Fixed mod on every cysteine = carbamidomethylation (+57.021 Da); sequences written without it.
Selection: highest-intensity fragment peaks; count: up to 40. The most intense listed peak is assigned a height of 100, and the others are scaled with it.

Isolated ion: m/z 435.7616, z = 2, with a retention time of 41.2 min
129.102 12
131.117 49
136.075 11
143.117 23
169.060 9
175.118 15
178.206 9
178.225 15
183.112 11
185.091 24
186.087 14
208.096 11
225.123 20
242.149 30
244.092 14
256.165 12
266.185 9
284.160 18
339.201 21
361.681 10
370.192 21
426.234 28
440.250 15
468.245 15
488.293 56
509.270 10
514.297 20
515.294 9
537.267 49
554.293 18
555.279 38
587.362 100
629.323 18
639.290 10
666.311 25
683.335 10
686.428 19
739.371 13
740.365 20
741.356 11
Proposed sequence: (ac)-AAVVAK(gg)R (98%)
PTMs: acetylation on the N-terminus and a diglycine remnant of ubiquitin on K6
Chemical formula: C37H67N13O11
Matched intensity: 29%
Bonds covered: 4 of 6
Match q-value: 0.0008
Protein: ER membrane protein complex subunit 6 (EMC6, Q9BV81)
Species: Homo sapiens
Neutral mass: 869.509 Da
Annotated peaks: 175.118 [y1], 185.091 [b2], 256.165 [a3], 284.160 [b3], 488.293 [y3], 587.362 [y4], 686.428 [y5]

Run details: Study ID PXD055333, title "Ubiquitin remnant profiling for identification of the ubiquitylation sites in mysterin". Sample species: Homo sapiens. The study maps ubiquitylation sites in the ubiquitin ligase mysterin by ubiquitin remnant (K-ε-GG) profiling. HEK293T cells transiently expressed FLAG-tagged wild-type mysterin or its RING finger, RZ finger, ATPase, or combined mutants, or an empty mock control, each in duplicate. Sample details: strain: HEK293T; material: cells; genotype: mysterin wild type overexpression; extract: K-ε-GG ubiquitin remnant peptide enrichment. The protease here was trypsin. Instrument = Orbitrap Fusion Lumos; fragmentation = HCD.